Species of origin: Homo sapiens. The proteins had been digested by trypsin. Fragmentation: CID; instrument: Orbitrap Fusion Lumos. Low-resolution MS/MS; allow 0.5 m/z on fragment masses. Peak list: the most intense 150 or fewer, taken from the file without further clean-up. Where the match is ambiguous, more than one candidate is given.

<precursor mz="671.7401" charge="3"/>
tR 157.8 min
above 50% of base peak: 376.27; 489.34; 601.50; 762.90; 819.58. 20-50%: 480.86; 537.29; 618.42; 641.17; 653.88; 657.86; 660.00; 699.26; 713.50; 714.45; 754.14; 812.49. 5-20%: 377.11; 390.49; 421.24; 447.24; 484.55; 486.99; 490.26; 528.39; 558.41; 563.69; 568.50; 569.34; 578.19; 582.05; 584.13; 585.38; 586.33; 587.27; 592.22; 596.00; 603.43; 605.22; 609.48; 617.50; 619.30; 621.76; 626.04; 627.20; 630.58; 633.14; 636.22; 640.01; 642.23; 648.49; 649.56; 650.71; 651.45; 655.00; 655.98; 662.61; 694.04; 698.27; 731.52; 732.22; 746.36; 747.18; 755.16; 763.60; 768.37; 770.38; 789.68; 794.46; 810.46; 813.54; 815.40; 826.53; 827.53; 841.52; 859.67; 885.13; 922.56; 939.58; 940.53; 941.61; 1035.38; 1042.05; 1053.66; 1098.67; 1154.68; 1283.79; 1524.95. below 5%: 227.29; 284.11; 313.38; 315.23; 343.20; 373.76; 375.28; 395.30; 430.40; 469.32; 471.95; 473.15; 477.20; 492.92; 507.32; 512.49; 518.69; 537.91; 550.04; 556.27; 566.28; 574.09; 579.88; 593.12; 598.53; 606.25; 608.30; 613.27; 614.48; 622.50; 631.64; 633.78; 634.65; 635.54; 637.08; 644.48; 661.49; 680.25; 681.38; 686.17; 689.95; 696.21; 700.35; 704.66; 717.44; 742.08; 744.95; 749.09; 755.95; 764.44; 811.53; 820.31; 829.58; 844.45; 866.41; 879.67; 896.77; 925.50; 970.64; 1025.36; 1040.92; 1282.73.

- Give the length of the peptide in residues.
  15 residues in total.

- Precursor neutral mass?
  (m/z − 1.00728) × 3 = 2012.198 Da.

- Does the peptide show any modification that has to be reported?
  Reportable modification: yes; a TMT 6/10/11-plex tag on K15.

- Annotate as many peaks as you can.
  376.27: y1 +K[+229.1629] | 489.34: y2 +L | 618.42: y3 +E | 731.52: y4 +L | 480.86: y6²⁺ +TQ | 537.29: y7²⁺ +L | 601.50: y8²⁺ +Q | 657.86: y9²⁺ +L | 699.26: b6 | 812.49: b7 +L | 940.53: b8 +Q | 1053.66: b9 +L | 1154.68: b10 +T | 578.19: b10²⁺ | 1282.73: b11 +Q | 698.27: b12²⁺ +L | 762.90: b13²⁺ +E | 819.58: b14²⁺ +L | 713.50: y4-H2O | 841.52: y5-H2O | 681.38: b6-H2O | 922.56: b8-H2O | 633.14: b11-H2O²⁺ | 754.14: b13-H2O²⁺ | 714.45: y10²⁺ or y4-NH3 | 377.11: y1 M+1 | 490.26: y2 M+1 | 619.30: y3 M+1 | 700.35: b6 M+1 | 813.54: b7 M+1 | 941.61: b8 M+1

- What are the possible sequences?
  LIETELLQLTQLELK[+229.1629] [near certain, 99%]

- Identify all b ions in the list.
  b6, b7, b8, b9, b10, b11, b12, b13 and b14.

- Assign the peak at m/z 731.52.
  The peak at m/z 731.52 is y4: the last 4 residues (LELK), charge 1+.